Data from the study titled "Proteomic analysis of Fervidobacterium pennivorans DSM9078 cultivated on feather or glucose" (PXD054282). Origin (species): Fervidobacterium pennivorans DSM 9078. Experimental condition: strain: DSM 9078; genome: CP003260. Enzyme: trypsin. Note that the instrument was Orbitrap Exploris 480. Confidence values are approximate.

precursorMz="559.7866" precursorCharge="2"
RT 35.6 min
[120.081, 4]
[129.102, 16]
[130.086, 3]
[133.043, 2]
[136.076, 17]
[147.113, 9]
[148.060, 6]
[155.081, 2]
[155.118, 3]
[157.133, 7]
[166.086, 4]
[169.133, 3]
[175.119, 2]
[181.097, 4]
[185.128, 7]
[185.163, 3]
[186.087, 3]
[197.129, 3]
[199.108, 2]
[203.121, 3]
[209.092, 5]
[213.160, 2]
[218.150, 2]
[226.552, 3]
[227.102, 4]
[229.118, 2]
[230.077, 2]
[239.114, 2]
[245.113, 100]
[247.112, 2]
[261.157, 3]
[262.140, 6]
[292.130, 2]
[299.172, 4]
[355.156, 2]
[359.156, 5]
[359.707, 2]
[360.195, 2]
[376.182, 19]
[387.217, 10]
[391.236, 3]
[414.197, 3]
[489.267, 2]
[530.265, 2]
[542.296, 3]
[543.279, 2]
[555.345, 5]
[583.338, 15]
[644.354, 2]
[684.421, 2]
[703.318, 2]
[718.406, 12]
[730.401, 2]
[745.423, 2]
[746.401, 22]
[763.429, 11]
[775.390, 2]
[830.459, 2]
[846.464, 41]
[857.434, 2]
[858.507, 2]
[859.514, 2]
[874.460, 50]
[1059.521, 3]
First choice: VMRPVYQPE (prob. 0.99)
Modifications: none; Molecular formula: C50H79N13O14S; Share of listed intensity explained: 63%; Bonds covered: 5 of 8; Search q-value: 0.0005
Fragment annotation:
- 245.113: y_2
- 874.460: b_7
- 846.464: a_7
- 746.401: b_6
- 136.076: Imm-Y
- 583.338: b_5
- 718.406: a_6
- 387.217: b_3
- 148.060: y_1
- 555.345: a_5
- 227.102: y_2-H2O
- 203.121: a_2
- 197.129: internal-PV
- 169.133: internal-PV-CO
- 857.434: b_7-NH3
- 360.195: internal-PVY
- 292.130: internal-YQ